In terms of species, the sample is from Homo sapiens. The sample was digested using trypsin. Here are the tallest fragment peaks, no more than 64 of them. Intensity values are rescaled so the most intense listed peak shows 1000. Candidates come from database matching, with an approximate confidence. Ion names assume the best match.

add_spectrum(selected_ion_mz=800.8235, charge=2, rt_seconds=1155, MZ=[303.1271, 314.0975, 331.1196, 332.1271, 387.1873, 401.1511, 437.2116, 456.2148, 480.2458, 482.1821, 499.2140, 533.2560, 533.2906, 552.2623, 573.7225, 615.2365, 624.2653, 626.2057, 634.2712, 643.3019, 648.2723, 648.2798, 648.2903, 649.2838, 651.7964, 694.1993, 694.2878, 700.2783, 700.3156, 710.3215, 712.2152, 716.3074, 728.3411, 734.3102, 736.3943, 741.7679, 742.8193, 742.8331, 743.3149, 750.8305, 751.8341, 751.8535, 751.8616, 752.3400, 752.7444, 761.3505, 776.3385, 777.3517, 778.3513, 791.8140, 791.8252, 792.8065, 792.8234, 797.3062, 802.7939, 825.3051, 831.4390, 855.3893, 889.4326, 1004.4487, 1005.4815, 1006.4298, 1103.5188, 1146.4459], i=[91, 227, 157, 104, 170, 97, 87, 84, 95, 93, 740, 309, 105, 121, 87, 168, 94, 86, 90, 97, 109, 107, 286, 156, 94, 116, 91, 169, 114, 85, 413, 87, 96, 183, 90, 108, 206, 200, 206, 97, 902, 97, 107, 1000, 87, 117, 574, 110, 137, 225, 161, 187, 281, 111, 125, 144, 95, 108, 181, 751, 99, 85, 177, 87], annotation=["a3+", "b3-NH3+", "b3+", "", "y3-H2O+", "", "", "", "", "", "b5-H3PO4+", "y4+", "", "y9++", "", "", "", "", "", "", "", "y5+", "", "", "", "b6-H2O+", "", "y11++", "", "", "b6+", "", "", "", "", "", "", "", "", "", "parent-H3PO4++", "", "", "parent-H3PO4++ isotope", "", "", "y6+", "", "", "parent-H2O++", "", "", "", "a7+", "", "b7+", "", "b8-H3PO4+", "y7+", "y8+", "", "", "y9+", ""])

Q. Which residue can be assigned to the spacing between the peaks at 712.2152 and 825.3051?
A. The residue mass of leucine or isoleucine (L/I) is 113.0841, which matches the gap of 113.0899.

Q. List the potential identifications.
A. SNES(+79.97)VDIQDQEEK
Estimated probability: 90%
Runners-up: S(+79.97)NESVDIQDQEEK, 5%